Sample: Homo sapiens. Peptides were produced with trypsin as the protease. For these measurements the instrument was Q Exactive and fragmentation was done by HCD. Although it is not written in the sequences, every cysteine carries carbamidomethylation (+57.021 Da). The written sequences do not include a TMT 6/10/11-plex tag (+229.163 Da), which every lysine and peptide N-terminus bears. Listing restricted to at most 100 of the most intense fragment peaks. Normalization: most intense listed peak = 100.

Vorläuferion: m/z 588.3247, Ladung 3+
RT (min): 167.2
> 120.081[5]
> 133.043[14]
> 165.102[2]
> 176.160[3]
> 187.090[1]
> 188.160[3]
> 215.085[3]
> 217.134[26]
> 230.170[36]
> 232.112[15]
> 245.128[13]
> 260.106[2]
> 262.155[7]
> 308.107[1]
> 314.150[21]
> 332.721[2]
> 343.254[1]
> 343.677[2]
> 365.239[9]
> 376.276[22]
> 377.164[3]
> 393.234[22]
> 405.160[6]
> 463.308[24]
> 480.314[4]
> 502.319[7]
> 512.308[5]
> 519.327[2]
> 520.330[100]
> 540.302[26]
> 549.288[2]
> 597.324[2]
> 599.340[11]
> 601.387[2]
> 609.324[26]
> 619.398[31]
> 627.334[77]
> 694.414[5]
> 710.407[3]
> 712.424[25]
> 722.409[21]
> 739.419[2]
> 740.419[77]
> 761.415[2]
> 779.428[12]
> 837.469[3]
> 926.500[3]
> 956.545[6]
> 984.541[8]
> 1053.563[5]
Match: YFSLPFCVGSK
P(correct): 99%
Theoretical neutral mass: 1761.9530 Da; Error: -0.4 ppm; Explained intensity: 90%; Bonds covered: 10 of 10; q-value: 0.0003; From protein: Transmembrane 9 superfamily member 3 (TM9SF3, Q9HD45); Position in protein: 60-70; Measured neutral mass: 1761.952 Da
Explained peaks:
376.276,y1
463.308,y2
520.330,y3
619.398,y4
779.428,y5
926.500,y6
393.234,b1
540.302,b2
627.334,b3
740.419,b4
837.469,b5
984.541,b6
502.319,y3-H2O
601.387,y4-H2O
761.415,y5-H2O
609.324,b3-H2O
722.409,b4-H2O
365.239,a1
512.308,a2
599.340,a3
712.424,a4
956.545,a6
217.134,internal PF-CO
232.112,internal CV-CO
245.128,internal PF
260.106,internal CV
308.107,internal FC
405.160,internal PFC
120.081,F immonium
133.043,C(cam) immonium
230.170,intact tag